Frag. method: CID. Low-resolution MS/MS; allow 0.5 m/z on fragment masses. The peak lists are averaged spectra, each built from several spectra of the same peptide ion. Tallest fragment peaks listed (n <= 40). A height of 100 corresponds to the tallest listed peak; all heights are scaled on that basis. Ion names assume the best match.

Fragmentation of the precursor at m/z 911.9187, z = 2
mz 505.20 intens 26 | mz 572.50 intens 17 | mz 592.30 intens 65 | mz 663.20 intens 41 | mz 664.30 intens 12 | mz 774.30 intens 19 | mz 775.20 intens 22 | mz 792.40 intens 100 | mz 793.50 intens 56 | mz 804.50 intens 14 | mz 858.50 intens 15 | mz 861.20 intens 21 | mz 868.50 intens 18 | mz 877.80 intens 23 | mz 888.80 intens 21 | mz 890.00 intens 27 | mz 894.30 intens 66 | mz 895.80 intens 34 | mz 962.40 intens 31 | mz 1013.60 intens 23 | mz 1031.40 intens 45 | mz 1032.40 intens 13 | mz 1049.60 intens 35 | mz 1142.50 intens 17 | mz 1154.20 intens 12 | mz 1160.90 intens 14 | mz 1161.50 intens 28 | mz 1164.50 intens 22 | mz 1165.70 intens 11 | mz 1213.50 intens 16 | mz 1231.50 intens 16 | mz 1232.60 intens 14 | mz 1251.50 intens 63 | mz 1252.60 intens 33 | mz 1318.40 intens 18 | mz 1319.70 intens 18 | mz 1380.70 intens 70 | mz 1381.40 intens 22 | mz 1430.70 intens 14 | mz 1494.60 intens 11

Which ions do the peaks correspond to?
505.20 -> y4 | 592.30 -> y5 | 663.20 -> y6 | 792.40 -> y7 | 962.40 -> y9 | 1049.60 -> y10 | 1164.50 -> y11 | 1251.50 -> y12 | 1380.70 -> y13 | 572.50 -> b5 | 774.30 -> b7 | 861.20 -> b8 | 1031.40 -> b10 | 1231.50 -> b12 | 1318.40 -> b13 | 775.20 -> y7-NH3 | 1142.50 -> b11-H2O | 1213.50 -> b12-H2O | 664.30 -> y6 isotope | 793.50 -> y7 isotope | 1032.40 -> b10 isotope | 1165.70 -> y11 isotope | 1232.60 -> b12 isotope | 1252.60 -> y12 isotope

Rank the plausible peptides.
TDLIESDSGIEASESNR (very high, 99%)

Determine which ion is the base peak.
The ion observed at m/z 792.40 is y7. It represents the last 7 residues (EASESNR), charge 1+.

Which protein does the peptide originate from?
DUF1769 family protein duc1 (duc1, O74504), residues 488 to 504.

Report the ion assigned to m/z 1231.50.
The ion b12 accounts for m/z 1231.50: the first 12 residues (TDLIESDSGIEA), charge 1+.

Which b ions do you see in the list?
b5, b7, b8, b10, b12 and b13.